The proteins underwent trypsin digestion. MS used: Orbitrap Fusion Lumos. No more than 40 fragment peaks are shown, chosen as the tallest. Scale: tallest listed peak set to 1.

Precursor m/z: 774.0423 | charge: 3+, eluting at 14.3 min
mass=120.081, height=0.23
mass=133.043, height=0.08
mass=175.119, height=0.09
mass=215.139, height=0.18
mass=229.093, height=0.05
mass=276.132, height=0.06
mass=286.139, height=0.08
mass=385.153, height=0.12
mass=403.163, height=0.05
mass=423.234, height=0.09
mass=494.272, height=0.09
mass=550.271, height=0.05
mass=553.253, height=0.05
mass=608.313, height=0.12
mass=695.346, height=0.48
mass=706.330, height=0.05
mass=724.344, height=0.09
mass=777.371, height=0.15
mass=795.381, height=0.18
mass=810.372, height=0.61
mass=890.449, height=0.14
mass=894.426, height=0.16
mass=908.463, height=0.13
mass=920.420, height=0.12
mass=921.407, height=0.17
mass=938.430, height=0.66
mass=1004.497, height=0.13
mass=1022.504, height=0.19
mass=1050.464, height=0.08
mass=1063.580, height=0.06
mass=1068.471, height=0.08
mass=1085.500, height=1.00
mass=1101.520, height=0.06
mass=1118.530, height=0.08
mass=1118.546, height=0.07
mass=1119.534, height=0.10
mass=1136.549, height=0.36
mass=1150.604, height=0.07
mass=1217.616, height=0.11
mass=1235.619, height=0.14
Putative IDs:
1. ELC[Carbamidomethyl]ALHALNNVFQDSNAFTR	0.99
Modifications: carbamidomethylation on C3
Molecular formula: C100H154N30O32S
Theoretical neutral mass: 2319.1066 Da
Precursor error: -0.7 ppm
Matched intensity: 88%
Measured neutral mass: 2319.105 Da
What each peak is:
mz,ion
1085.500,y9
938.430,y8
810.372,y7
695.346,y6
1136.549,b10
120.081,imm F
1022.504,b9
215.139,a2
795.381,b7
921.407,y8-17
777.371,b7-18
890.449,b8-18
1235.619,b11
908.463,b8
1004.497,b9-18
920.420,y8-18
385.153,b3-18
608.313,y5
1217.616,b11-18
724.344,b6
494.272,y4
175.119,y1
423.234,y3
1068.471,y9-17
133.043,imm C(cam)
1118.546,b10-18
276.132,FQ internal
229.093,NN internal
706.330,b6-18
403.163,b3